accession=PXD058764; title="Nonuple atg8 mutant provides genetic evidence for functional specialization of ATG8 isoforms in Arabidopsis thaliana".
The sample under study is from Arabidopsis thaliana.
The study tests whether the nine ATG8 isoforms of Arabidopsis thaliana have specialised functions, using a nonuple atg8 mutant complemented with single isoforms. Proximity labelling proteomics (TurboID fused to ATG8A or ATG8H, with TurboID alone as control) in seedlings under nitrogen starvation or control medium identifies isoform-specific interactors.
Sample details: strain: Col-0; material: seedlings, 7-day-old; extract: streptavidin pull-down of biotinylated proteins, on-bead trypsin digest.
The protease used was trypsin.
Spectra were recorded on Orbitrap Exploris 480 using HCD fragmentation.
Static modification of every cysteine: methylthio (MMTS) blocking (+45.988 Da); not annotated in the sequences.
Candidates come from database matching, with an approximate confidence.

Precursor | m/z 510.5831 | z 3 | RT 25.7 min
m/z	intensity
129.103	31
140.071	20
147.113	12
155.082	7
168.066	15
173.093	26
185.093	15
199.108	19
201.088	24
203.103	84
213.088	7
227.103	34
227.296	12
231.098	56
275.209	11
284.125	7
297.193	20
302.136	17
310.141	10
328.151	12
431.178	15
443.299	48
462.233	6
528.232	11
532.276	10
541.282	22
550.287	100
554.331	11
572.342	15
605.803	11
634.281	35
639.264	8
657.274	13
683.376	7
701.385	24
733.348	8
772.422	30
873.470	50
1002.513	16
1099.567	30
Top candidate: TEAEPETAEEPAKK, 99%
Modifications: none
Intensity explained: 87%
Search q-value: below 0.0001
Measured neutral mass: 1528.727 Da
Residues the ladder does not order: T1-E2, P11-A12
Fragment assignments: 147.113: y1, 275.209: y2, 443.299: y4, 572.342: y5, 701.385: y6, 772.422: y7, 873.470: y8, 1002.513: y9, 1099.567: y10, 550.287: y10++, 231.098: b2, 302.136: b3, 431.178: b4, 528.232: b5, 657.274: b6, 129.103: y1-H2O, 554.331: y5-H2O, 683.376: y6-H2O, 541.282: y10-H2O++, 605.803: y11-H2O++, 213.088: b2-H2O, 284.125: b3-H2O, 639.264: b6-H2O, 203.103: a2, 155.082: int TA-H2O, 173.093: int TA, 199.108: int EP-CO, 201.088: int EA, 227.103: int EP, 297.193: int PAK, 310.141: int PET-H2O, 328.151: int PET